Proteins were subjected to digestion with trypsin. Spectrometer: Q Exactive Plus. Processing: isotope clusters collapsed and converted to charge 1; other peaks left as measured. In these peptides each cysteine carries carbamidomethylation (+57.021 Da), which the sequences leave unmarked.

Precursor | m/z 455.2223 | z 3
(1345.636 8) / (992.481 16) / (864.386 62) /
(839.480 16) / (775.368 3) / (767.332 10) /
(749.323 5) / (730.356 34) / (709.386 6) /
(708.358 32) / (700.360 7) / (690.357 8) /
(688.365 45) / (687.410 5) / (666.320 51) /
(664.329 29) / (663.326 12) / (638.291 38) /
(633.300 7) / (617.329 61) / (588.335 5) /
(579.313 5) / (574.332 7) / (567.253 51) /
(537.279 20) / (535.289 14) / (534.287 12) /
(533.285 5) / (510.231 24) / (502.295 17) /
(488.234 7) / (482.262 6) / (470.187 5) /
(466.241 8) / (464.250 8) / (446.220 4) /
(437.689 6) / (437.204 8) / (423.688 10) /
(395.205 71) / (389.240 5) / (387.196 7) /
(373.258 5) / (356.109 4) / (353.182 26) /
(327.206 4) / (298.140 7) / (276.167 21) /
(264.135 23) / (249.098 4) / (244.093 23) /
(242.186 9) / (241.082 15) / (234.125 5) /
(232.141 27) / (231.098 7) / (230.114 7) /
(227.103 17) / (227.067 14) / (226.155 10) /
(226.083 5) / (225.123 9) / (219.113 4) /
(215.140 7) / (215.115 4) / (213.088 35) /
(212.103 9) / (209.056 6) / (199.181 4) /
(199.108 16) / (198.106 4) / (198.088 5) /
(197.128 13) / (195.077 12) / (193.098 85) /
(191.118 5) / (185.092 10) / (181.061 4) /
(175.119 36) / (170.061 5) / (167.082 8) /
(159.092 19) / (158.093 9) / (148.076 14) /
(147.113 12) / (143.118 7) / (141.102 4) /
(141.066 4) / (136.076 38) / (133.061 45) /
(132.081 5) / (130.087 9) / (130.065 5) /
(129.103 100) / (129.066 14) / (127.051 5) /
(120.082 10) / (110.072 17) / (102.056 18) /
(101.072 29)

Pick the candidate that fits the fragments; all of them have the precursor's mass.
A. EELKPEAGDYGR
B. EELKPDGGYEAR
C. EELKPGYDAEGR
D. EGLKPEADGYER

A
The matched b and y ions number 10 for A, 5 for B, 5 for C and 1 for D.

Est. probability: 0.99
Assignments: y1 175.119 | y2 232.141 | y3 395.205 | y3^2 198.106 | y4 510.231 | y5 567.253 | y6 638.291 | y7 767.332 | y8 864.386 | y9 992.481 | y1-NH3 158.093 | y2-NH3 215.115 | y7-H2O 749.323 | y8-H2O^2 423.688 | y9-NH3^2 488.234 | b2-H2O 241.082 | b4-H2O 482.262 | b5-H2O 579.313 | b6-H2O 708.358 | a1 102.056 | a2 231.098 | int. AGD 244.093 | int. PEA 298.140 | int. PEAGD 470.187 | imm. Y 136.076